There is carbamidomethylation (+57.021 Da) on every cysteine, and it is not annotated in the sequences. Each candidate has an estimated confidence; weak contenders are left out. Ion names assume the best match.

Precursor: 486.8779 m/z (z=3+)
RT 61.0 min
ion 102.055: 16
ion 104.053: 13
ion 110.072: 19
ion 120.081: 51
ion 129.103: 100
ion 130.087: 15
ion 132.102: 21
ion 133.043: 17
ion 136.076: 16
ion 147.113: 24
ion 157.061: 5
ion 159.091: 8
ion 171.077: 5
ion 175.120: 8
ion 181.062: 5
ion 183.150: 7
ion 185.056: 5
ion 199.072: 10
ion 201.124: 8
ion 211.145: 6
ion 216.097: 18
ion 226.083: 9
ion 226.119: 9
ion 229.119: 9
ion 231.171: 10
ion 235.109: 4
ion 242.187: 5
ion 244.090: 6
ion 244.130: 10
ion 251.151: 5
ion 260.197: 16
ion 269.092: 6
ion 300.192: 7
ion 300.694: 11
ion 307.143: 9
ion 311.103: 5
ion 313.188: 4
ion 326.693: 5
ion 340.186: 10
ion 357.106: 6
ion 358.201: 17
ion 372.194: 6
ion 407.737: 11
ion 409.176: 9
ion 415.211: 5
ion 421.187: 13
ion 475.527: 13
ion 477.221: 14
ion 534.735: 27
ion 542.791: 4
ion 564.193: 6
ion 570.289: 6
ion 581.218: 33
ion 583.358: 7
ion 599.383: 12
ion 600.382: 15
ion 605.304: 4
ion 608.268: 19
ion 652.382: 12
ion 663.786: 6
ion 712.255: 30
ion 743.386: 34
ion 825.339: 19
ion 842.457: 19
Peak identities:
y1 147.113
y2 307.143
y3 421.187
y4 581.218
y5 712.255
y6 825.339
y7²⁺ 477.221
y8²⁺ 534.735
y9²⁺ 608.268
b2 244.090
y1-H2O 129.103
y1-NH3 130.087
y4-NH3 564.193
y10-H2O²⁺ 663.786
b2-H2O 226.083
a2 216.097
immonium E 102.055
immonium M 104.053
immonium F 120.081
immonium C(cam) 133.043
Interpretation: NEFDKLMCNCK
Estimated confidence: 0.99
Other possibilities: none close
Chemical formula: C59H95N17O20S3
Monoisotopic mass: 1457.6101 Da
Matched intensity: 51%
Bond coverage: 9 of 10
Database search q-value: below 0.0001
Protein match: Laminin subunit gamma-1 (Lamc1, P02468)
Protein positions: 296-306
Precursor neutral mass: 1457.612 Da

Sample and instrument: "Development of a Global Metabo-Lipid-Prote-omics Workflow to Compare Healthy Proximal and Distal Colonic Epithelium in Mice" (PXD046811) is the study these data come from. Sample from Mus musculus. Proximal and distal colonic epithelium of healthy wild-type mice were compared using a combined metabolomics, lipidomics and proteomics workflow. Each colon region was sampled from four mice in three biopsies each. The proteomics data are label-free. Conditions of this sample: genotype: wild type; health: healthy. The sample was digested using trypsin. MS/MS on Q Exactive HF-X, fragmentation by HCD.